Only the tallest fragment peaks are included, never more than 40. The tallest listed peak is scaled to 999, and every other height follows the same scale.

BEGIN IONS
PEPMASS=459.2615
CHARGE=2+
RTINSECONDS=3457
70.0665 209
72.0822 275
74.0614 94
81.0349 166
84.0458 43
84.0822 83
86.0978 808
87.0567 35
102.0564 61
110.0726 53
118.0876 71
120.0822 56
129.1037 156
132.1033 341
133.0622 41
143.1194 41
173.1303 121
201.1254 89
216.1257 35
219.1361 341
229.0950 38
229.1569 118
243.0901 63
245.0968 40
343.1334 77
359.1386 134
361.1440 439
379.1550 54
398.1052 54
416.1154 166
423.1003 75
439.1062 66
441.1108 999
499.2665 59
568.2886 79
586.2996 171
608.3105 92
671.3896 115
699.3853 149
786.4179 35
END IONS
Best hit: DLRNSLSL
Conf.: leaning
Alternatives: REAAASLSL - doubtful
Measured neutral mass: 916.508 Da
Peak labels (first sequence): 86.0978 [imm(L/I)], 87.0567 [imm(N)], 132.1033 [y1], 201.1254 [a2], 219.1361 [y2], 499.2665 [b4], 568.2886 [b5-H2O], 586.2996 [b5], 671.3896 [y6-H2O], 699.3853 [b6], 786.4179 [b7]

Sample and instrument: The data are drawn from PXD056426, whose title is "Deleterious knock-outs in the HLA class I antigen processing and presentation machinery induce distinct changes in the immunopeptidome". The biological material was derived from Homo sapiens. The sample: strain: HAP1; material: cultured cells; extract: HLA class I immunopeptides (W6/32 immunoprecipitation). Undigested sample; no protease applied. Measured on Q Exactive HF (HCD).